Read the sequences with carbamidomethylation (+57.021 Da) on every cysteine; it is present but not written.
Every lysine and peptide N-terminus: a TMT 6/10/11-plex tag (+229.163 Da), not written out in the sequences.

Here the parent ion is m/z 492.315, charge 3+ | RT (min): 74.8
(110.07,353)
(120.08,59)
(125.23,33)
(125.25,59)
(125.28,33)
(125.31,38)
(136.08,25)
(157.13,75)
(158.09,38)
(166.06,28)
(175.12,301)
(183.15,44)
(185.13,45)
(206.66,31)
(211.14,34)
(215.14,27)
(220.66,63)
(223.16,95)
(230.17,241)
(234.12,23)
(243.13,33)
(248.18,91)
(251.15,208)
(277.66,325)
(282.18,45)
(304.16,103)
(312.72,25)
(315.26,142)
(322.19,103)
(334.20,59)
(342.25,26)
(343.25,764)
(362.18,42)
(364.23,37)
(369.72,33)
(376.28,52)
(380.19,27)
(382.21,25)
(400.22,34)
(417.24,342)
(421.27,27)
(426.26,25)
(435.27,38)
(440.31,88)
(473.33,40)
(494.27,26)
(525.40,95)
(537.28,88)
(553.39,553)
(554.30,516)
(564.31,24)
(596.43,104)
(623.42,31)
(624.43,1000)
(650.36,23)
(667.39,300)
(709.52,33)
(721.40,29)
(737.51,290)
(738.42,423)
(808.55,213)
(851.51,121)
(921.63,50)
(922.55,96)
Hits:
#1 LPLALALHLER - 99%
Modified residues: only the fixed ones | Elemental formula: C66[13C]4H120N17[15N]O16 | Theoretical neutral mass: 1473.9234 Da | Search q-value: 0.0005 | Protein: Fatty acid amide hydrolase 2b (faah2b, A0A8C4YZX7) | Residues: 506-516 | Measured neutral mass: 1473.923 Da | Order taken from the database: none
Fragment annotation: Imm-H (110.07); int(LA-CO) (157.13); y1-NH3+ (158.09); y1+ (175.12); int(PL-CO) (183.15); int(LA) (185.13); int(PL) (211.14); int(LE-CO) (215.14); int(LH-CO) (223.16); tag ion (230.17); int(LE) (243.13); int(LH) (251.15); y4++ (277.66); int(PLA) (282.18); y2+ (304.16); a1+ (315.26); int(ALH) (322.19); y5++ (334.20); b1+ (343.25); int(HLE-H2O) (362.18); int(LHL) (364.23); y6++ (369.72); int(HLE) (380.19); y3-NH3+ (400.22); y3+ (417.24); y7++ (426.26); int(LALH) (435.27); b2+ (440.31); a3+ (525.40); y4-NH3+ (537.28); b3+ (553.39); y4+ (554.30); a4+ (596.43); b4+ (624.43); y5-NH3+ (650.36); y5+ (667.39); a5+ (709.52); y6-NH3+ (721.40); b5+ (737.51); y6+ (738.42); b6+ (808.55); y7+ (851.51); b7+ (921.63); y8+ (922.55)

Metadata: Species: Gadus morhua. The sample: material: liver. The protease used was trypsin. Acquisition: HCD on Q Exactive.